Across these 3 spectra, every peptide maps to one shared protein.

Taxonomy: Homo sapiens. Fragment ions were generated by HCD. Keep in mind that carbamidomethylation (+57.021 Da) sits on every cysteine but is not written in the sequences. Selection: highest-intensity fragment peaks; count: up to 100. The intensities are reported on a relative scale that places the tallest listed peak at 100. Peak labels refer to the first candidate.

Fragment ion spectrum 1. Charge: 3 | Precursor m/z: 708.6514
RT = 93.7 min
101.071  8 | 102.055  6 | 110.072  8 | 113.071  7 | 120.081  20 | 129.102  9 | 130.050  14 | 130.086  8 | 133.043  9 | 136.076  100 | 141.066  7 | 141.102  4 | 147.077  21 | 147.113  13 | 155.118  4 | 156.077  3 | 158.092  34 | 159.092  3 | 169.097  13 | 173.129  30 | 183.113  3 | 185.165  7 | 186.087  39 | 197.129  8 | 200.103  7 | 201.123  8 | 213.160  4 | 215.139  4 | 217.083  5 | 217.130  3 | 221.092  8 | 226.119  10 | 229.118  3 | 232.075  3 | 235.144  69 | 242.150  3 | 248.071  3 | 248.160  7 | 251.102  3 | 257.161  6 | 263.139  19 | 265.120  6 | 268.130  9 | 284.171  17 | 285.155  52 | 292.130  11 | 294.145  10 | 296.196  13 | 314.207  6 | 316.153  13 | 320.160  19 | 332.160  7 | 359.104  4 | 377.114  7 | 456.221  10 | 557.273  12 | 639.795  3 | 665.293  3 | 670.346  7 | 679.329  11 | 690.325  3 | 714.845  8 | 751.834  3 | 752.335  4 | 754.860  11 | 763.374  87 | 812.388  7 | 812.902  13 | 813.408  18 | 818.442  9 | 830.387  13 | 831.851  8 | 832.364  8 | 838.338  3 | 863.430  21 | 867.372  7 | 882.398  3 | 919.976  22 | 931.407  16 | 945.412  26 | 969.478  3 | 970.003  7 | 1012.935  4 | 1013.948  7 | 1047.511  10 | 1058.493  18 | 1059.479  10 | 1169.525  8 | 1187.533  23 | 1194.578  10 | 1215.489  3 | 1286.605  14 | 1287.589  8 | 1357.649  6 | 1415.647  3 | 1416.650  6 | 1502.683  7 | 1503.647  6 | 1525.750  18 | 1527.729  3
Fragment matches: 147.113 y(1), 284.171 y(2), 200.103 y(3)^2, 456.221 y(4), 557.273 y(5), 670.346 y(6), 830.387 y(7), 945.412 y(8), 1058.493 y(9), 1187.533 y(10), 1286.605 y(11), 1415.647 y(12), 1502.683 y(13), 751.834 y(13)^2, 831.851 y(14)^2, 867.372 y(15)^2, 931.407 y(17)^2, 1012.935 y(18)^2, 263.139 b(2), 320.160 b(3), 838.338 b(8), 129.102 y(1)-H2O, 130.086 y(1)-NH3, 1169.525 y(10)-H2O, 235.144 a(2), 292.130 int YGA, 316.153 int SEV, 359.104 int CSE-H2O, 377.114 int CSE, 102.055 imm(E), 110.072 imm(H), 133.043 imm(C(cam)), 136.076 imm(Y), 752.335 y(13)^2 iso1
Top candidate: VYGAACSEVEIDCLTGDHK (prob. 99%)

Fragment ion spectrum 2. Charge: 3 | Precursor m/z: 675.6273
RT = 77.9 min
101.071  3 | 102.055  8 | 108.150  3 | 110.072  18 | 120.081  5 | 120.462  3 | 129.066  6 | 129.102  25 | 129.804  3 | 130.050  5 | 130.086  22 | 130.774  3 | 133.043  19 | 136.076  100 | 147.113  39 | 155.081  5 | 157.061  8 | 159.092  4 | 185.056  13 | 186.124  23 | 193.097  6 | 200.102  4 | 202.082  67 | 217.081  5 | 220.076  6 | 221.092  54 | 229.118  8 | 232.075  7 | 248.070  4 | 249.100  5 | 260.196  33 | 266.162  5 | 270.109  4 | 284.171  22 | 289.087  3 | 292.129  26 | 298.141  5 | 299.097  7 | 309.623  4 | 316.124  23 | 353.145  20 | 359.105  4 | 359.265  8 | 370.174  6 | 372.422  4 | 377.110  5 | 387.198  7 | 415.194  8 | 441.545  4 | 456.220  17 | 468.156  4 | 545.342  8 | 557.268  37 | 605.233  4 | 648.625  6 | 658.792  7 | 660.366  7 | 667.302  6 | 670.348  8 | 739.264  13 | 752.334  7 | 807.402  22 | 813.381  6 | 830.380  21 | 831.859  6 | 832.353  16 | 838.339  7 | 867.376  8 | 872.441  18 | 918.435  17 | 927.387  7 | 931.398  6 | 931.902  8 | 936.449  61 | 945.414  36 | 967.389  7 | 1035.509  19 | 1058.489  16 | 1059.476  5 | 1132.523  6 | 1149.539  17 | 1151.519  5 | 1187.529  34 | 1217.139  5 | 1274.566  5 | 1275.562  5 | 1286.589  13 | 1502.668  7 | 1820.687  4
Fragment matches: 147.113 y(1), 284.171 y(2), 200.102 y(3)^2, 456.220 y(4), 557.268 y(5), 670.348 y(6), 830.380 y(7), 945.414 y(8), 1058.489 y(9), 1187.529 y(10), 1286.589 y(11), 1502.668 y(13), 831.859 y(14)^2, 867.376 y(15)^2, 931.398 y(17)^2, 221.092 b(2), 292.129 b(3), 739.264 b(7), 838.339 b(8), 967.389 b(9), 129.102 y(1)-H2O, 130.086 y(1)-NH3, 266.162 y(2)-H2O, 927.387 y(8)-H2O, 193.097 a(2), 101.071 int GA-CO, 129.066 int GA, 217.081 int SE, 220.076 int CS-CO, 229.118 int EV, 232.075 int AC, 248.070 int CS, 377.110 int CSE, 102.055 imm(E), 110.072 imm(H), 133.043 imm(C(cam)), 136.076 imm(Y), 931.902 y(17)^2 iso1
Top candidate: YGAACSEVEIDCLTGDHK (prob. 99%)

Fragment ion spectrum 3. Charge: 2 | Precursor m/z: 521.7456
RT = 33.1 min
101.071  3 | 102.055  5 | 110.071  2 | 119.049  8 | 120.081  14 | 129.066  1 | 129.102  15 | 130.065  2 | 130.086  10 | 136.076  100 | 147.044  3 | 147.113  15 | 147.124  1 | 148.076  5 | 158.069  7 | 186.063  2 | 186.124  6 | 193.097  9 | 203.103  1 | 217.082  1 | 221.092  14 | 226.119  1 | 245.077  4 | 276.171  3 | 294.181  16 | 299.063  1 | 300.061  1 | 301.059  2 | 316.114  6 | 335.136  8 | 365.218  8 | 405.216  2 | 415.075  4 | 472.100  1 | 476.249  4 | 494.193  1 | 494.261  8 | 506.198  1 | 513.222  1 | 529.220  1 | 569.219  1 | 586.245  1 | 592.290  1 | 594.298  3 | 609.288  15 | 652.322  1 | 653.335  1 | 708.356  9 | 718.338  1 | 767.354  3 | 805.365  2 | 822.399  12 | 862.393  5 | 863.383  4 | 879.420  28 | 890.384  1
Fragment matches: 147.113 y(1), 294.181 y(2), 365.218 y(3), 494.261 y(4), 609.288 y(5), 708.356 y(6), 822.399 y(7), 879.420 y(8), 221.092 b(2), 335.136 b(3), 129.102 y(1)-H2O, 130.086 y(1)-NH3, 276.171 y(2)-H2O, 476.249 y(4)-H2O, 862.393 y(8)-NH3, 193.097 a(2), 217.082 int DE-CO, 245.077 int DE, 316.114 int DEA, 102.055 imm(E), 120.081 imm(F), 136.076 imm(Y)
Top candidate: YGNVDEAFK (prob. 99%)

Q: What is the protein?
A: Aldehyde oxidase (AOX1, Q06278).

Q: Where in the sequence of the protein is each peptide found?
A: YGNVDEAFK (725-733), VYGAACSEVEIDCLTGDHK (1163-1181), YGAACSEVEIDCLTGDHK (1164-1181).

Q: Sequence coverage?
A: 28 of 1338 residues covered (2%).